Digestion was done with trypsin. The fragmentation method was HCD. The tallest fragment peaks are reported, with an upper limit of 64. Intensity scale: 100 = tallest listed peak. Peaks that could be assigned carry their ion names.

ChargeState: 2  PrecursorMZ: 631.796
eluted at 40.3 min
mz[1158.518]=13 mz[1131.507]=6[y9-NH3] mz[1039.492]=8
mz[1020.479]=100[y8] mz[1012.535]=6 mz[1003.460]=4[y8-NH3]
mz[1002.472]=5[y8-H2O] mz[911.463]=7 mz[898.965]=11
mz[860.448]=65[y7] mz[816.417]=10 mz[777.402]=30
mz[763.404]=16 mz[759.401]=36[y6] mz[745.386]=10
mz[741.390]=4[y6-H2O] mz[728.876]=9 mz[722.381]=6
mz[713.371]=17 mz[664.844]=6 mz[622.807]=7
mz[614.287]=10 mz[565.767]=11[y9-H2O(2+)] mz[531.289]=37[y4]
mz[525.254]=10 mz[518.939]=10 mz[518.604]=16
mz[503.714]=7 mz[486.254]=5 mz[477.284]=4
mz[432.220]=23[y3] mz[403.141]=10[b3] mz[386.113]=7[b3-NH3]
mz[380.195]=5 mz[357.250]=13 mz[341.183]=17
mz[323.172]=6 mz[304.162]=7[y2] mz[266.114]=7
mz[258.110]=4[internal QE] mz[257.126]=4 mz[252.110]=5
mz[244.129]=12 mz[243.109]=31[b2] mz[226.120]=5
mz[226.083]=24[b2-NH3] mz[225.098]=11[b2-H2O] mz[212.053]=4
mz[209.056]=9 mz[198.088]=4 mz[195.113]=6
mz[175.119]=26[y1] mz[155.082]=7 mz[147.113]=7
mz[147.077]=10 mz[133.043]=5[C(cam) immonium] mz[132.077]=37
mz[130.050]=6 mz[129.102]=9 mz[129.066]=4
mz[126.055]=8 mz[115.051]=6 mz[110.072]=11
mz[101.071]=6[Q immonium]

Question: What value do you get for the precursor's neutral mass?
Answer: First m/z − 1.00728, then × 2: 1261.577 Da.

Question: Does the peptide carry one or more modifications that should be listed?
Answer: Yes: carbamidomethylation on C3 and deamidation on Q5.

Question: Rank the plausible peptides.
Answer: {"NQC(cam)TQ(deam)VVQER": "99%"}

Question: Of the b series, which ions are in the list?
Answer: b2 and b3.

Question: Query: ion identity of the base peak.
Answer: The ion observed at m/z 1020.479 is y8. It represents the last 8 residues (CTQVVQER), charge 1+.

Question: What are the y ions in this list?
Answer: y1, y2, y3, y4, y6, y7 and y8.

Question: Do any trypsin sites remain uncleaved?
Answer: Zero.